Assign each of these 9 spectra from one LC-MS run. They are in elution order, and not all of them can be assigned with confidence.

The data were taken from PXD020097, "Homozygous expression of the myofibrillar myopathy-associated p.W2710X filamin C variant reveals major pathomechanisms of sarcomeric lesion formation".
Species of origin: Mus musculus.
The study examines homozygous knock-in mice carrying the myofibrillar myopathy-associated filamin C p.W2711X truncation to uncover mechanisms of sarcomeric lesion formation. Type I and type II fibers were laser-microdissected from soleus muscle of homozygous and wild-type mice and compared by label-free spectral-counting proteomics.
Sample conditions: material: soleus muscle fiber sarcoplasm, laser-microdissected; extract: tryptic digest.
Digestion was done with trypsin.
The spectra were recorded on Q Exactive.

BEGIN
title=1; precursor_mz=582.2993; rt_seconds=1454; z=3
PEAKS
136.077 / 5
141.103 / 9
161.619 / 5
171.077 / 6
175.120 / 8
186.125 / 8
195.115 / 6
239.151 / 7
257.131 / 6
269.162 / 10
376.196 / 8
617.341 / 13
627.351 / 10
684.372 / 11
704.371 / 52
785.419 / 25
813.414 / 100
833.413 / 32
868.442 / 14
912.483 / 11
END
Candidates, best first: {"VRELEGEVESEQK(cam)R": "less likely, 35%", "VRELEGEVESE(cam)QKR": "less likely, 35%"}
These differ only in where the modification sits.
Identified fragments under the best match:
- 175.12: y1+
- 239.15: b2-NH3+
- 617.34: y4+
- 627.35: b5+
- 684.37: b6+
- 704.37: y5+
- 785.42: a7+
- 813.41: b7+
- 833.41: y6+
- 912.48: b8+

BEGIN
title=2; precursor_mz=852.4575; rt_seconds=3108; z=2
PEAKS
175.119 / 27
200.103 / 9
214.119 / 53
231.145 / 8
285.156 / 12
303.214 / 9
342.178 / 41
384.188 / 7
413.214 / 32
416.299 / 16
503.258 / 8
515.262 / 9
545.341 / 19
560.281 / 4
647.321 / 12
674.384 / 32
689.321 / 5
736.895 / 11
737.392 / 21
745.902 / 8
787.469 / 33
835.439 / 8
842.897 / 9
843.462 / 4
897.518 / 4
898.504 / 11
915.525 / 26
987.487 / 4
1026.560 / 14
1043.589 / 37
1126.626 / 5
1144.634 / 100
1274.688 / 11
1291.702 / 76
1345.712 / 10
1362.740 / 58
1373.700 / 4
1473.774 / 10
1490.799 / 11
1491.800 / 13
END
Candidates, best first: {"GK(fo)QAFTQQIEELKR": "about even, 45%", "(fo)-GKQAFTQQIEELKR": "about even, 40%"}
These differ only in where the modification sits.
Identified fragments under the best match:
- 175.12: y1+
- 200.10: QA internal
- 214.12: b2+
- 285.16: K(fo)Q internal
- 303.21: y2+
- 342.18: b3+
- 413.21: b4+
- 416.30: y3+
- 503.26: K(fo)QAF internal
- 545.34: y4+
- 560.28: b5+
- 674.38: y5+
- 736.90: y12-H2O++
- 737.39: y12-NH3++
- 745.90: y12++
- 787.47: y6+
- 897.52: y7-H2O+
- 898.50: y7-NH3+
- 915.53: y7+
- 1026.56: y8-NH3+
- 1043.59: y8+
- 1126.63: y9-H2O+
- 1144.63: y9+
- 1291.70: y10+
- 1345.71: y11-NH3+
- 1362.74: y11+
- 1473.77: y12-NH3+
- 1490.80: y12+
- 1491.80: y12+ iso1

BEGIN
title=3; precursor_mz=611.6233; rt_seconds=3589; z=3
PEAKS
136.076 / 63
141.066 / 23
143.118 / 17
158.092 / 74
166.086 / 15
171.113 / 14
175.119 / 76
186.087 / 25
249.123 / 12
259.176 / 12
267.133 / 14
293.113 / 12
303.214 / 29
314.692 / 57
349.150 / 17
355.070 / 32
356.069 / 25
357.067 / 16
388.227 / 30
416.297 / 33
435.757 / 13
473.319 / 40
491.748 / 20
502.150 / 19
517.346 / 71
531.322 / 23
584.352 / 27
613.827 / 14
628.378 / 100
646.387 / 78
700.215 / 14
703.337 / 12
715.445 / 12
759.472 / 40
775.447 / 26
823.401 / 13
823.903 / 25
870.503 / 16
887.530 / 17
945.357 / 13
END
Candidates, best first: {"NAYEESLDQLETLKR with an aluminium ion in place of three protons (+23.958 Da) (unlocalised)": "highly likely, 90%"}
Identified fragments:
- 136.08: immonium Y
- 158.09: a2+
- 175.12: y1+
- 186.09: b2+
- 259.18: y4++
- 293.11: YE internal
- 303.21: y2+
- 314.69: y5-H2O++
- 349.15: b3+
- 416.30: y3+
- 435.76: y7-NH3++
- 517.35: y4+
- 628.38: y5-H2O+
- 646.39: y5+
- 759.47: y6+
- 870.50: y7-NH3+
- 887.53: y7+

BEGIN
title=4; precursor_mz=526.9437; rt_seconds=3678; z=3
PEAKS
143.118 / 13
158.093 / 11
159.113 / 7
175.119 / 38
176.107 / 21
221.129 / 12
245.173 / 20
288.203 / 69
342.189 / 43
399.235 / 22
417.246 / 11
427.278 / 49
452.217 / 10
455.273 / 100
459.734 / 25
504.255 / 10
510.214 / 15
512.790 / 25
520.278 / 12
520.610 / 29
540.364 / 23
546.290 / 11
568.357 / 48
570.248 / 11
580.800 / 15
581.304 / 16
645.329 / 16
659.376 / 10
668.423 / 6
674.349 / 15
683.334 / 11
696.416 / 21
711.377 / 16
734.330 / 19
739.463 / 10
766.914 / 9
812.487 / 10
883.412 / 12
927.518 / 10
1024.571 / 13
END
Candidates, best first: {"RANLLQAEIEELR plus an aluminium ion in place of three protons (+23.958 Da), site not determined": "highly likely, 90%"}
Identified fragments:
- 158.09: y1-NH3+
- 175.12: y1+
- 288.20: y2+
- 342.19: b3+
- 399.24: y3-H2O+
- 417.25: y3+
- 427.28: a4+
- 455.27: b4+
- 540.36: a5+
- 568.36: b5+
- 570.25: y4+
- 668.42: a6+
- 683.33: y5+
- 696.42: b6+
- 883.41: y7+

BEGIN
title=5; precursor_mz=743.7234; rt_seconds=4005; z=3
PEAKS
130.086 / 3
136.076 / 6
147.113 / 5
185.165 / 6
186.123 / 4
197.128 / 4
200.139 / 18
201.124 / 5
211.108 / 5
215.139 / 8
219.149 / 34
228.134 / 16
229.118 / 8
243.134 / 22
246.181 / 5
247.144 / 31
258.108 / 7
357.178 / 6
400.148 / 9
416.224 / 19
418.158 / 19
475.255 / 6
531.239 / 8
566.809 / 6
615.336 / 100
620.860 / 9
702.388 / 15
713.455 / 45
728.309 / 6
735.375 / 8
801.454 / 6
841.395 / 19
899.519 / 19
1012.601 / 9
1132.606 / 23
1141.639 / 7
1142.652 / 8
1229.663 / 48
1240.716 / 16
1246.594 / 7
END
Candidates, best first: {"DSSGALIVQEPPSFVTK(cam)PGSR": "about even, 40%"}
Identified fragments:
- 200.14: VQ-CO internal
- 201.12: VT internal
- 219.15: FV-CO internal
- 228.13: VQ internal
- 247.14: FV internal
- 258.11: QE internal
- 357.18: VQE internal
- 400.15: b5-H2O+
- 416.22: y4+
- 418.16: b5+
- 531.24: b6+
- 566.81: y10++
- 615.34: y11++
- 702.39: y6+
- 735.38: y13-NH3++
- 801.45: y7+
- 1132.61: y10+
- 1229.66: y11+

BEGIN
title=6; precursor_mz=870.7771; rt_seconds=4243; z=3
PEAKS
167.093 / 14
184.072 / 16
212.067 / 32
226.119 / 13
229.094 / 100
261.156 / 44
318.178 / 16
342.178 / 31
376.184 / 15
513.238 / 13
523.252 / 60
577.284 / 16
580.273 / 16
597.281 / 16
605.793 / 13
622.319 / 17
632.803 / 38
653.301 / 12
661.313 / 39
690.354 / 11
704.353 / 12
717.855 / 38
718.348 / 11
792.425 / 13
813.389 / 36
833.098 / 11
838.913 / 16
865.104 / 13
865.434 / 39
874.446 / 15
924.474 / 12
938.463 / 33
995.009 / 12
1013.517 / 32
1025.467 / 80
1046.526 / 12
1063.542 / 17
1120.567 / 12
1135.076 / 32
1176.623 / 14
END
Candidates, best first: {"NNIDKLEGDH(cam)QLIQEALVFDNK": "about even, 50%", "NNIDKLE(cam)GDHQLIQEALVFDNK": "less likely, 10%", "NNIDKLEGD(cam)HQLIQEALVFDNK": "less likely, 10%"}
These differ only in where the modification sits.
Identified fragments under the best match:
- 212.07: b2-NH3+
- 229.09: b2+
- 261.16: y2+
- 342.18: b3+
- 376.18: y3+
- 523.25: y4+
- 597.28: b10++
- 622.32: y5+
- 661.31: b11++
- 717.86: b12++
- 865.10: p-NH3+++
- 865.43: p-NH3+++ iso1
- 938.46: b16++
- 995.01: b17++
- 1013.52: y17++
- 1046.53: y9-NH3+
- 1063.54: y9+
- 1135.08: y19++
- 1176.62: y10+

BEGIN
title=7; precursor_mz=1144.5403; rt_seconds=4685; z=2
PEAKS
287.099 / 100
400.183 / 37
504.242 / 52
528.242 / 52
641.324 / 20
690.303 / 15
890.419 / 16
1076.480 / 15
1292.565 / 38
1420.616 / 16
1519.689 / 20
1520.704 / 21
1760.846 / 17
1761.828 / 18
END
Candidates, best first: {"(cam)-NDLQLQVQSEADSLADAEER": "more likely than not, 75%"}
Identified fragments:
- 287.10: b2+
- 400.18: b3+
- 504.24: y4+
- 528.24: b4+
- 641.32: b5+
- 690.30: y6+
- 890.42: y8+
- 1076.48: y10+
- 1292.57: y12+
- 1420.62: y13+
- 1519.69: y14+
- 1520.70: y14+ iso1
- 1760.85: y16+

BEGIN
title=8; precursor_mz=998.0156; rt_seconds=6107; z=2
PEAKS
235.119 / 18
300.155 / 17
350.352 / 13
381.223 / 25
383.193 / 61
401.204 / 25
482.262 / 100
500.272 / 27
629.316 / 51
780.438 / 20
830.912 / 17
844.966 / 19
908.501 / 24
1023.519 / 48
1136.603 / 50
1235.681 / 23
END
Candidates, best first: {"(fo)-SIATVEMVIDGATGQLPHK": "highly likely, 90%"}
Identified fragments:
- 235.12: PH internal
- 300.16: b3+
- 381.22: y3+
- 383.19: b4-H2O+
- 401.20: b4+
- 482.26: b5-H2O+
- 500.27: b5+
- 629.32: b6+
- 780.44: y7+
- 908.50: y9+
- 1023.52: y10+
- 1136.60: y11+
- 1235.68: y12+

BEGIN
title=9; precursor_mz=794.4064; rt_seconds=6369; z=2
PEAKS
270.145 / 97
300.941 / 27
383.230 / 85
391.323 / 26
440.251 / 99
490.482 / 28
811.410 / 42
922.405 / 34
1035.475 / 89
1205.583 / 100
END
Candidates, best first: {"(fo)-AGLLGLLEEMRDDK": "about even, 40%"}
Identified fragments:
- 270.15: b3+
- 383.23: b4+
- 440.25: b5+
- 1035.48: y8+
- 1205.58: y10+